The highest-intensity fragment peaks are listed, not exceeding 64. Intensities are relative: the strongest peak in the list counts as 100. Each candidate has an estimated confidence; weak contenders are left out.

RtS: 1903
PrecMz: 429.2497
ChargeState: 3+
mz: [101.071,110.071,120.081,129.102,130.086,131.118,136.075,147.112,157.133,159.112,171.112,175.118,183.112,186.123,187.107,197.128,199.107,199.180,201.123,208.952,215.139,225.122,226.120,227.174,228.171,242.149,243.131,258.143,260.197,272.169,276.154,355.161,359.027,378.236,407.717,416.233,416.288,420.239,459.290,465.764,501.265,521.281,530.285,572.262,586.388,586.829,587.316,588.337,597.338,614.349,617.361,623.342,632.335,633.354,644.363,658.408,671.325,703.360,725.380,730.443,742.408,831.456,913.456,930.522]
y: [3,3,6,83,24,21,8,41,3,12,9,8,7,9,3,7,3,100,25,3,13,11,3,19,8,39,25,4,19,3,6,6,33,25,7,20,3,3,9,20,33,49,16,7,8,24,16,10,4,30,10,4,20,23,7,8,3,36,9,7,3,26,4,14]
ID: IIEVKDEAQIK
How sure: confident, 99%
Modifications: none
Formula: C57H100N14O19
Calculated mass: 1284.7289 Da
Precursor neutral mass: 1284.727 Da
Order not shown by the fragments: A8-Q9
Explained peaks: 147.112 -> y1 | 260.197 -> y2 | 459.290 -> y4 | 588.337 -> y5 | 703.360 -> y6 | 831.456 -> y7 | 416.233 -> y7^2 | 930.522 -> y8 | 465.764 -> y8^2 | 530.285 -> y9^2 | 586.829 -> y10^2 | 227.174 -> b2 | 129.102 -> y1-H2O | 130.086 -> y1-NH3 | 407.717 -> y7-NH3^2 | 521.281 -> y9-H2O^2 | 199.180 -> a2 | 215.139 -> int. IE-CO | 225.122 -> int. IE-H2O | 228.171 -> int. VK | 242.149 -> int. QI | 243.131 -> int. IE | 101.071 -> immonium Q

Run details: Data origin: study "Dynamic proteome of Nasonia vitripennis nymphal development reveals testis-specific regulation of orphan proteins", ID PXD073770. Source organism: Nasonia vitripennis. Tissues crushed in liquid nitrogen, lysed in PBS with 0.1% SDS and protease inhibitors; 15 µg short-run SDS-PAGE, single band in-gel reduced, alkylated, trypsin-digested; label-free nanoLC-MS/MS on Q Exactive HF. The enzyme used for digestion was trypsin. Instrument: Q Exactive HF.